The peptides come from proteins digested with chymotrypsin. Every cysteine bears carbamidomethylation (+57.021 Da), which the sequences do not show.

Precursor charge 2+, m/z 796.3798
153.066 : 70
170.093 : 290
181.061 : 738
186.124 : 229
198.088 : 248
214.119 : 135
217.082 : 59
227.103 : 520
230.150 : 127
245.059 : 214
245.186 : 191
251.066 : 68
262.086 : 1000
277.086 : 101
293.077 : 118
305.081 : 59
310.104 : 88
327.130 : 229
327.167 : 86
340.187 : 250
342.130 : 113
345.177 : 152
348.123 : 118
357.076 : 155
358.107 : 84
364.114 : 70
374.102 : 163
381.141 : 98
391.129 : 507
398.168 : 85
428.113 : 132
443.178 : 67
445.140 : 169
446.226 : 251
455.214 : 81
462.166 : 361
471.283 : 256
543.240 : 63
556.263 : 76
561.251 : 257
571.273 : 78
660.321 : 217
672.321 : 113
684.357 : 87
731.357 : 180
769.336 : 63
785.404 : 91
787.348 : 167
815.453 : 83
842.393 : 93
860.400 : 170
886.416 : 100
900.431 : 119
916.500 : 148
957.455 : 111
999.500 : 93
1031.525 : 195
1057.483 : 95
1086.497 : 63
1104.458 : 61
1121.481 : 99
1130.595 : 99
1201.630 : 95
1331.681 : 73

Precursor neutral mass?
Neutral mass: 1590.745 Da; formula: (m/z − 1.00728) × 2.

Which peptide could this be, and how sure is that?
NM[Oxidation]EAVDTKTDPELL
Confidence in the match: 0.99

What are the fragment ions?
b2-CH4SO+ 198.088 | b2-NH3+ 245.059 | y2+ 245.186 | b2+ 262.086 | b3-CH4SO+ 327.130 | DTK-H2O internal 327.167 | PEL internal 340.187 | DPE internal 342.130 | DTK internal 345.177 | M[Oxidation]EA internal 348.123 | b3-NH3+ 374.102 | b3+ 391.129 | b4-CH4SO+ 398.168 | TDPE internal 443.178 | b4-NH3+ 445.140 | DTKT internal 446.226 | DPEL internal 455.214 | b4+ 462.166 | y4+ 471.283 | y7+ 815.453 | y8+ 916.500 | y9+ 1031.525 | b10-CH4SO+ 1057.483 | b10-NH3+ 1104.458 | b10+ 1121.481 | y10+ 1130.595 | y11+ 1201.630

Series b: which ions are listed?
b2, b3, b4 and b10.